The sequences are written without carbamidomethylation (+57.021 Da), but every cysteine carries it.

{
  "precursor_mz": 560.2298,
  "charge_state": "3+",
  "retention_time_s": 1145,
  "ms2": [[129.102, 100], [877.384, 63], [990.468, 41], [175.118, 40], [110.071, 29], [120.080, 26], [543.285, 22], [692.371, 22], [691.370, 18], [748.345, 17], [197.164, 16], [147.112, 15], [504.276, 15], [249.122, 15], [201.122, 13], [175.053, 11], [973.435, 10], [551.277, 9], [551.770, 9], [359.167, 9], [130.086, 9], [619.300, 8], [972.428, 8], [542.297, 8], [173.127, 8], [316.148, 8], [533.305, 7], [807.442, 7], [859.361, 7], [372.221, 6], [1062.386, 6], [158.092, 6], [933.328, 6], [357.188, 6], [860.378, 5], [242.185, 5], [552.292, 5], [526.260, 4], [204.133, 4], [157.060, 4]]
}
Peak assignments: 147.112: y1 +K | 933.328: y8 | 1062.386: y9 +E | 201.122: b2 +LS | 316.148: b3 +D | 129.102: y1-H2O | 130.086: y1-NH3 | 173.127: a2 | 110.071: imm(H)
Peptide call: LSDLSTEDDDSGHCK
Estimated probability: 90%
PTMs: only the fixed ones
Formula: C65H103N19O31S
Precursor error: -6.7 ppm
From protein: Outer dense fiber protein 2 (ODF2, Q5BJF6)
Position in protein: 105-119
Species: Homo sapiens
Observed mass: 1677.668 Da
Residues whose order the peaks leave open: L1-S2, L4-T6, D8-C14
Further peaks fit a co-eluting peptide: KIEEDSLER/2 at m/z 559.78, with 175.118: y1 | 242.185: b2 | 504.276: y4 | 619.300: y5 | 748.345: y6 | 877.384: y7 | 990.468: y8

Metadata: Material from Homo sapiens was analysed. Experimental condition: strain: A549; material: cell lysate immunoprecipitate; extract: anti-FLAG immunoprecipitation. The peptides result from digestion with trypsin. Data were collected with HCD fragmentation on Orbitrap Exploris 480.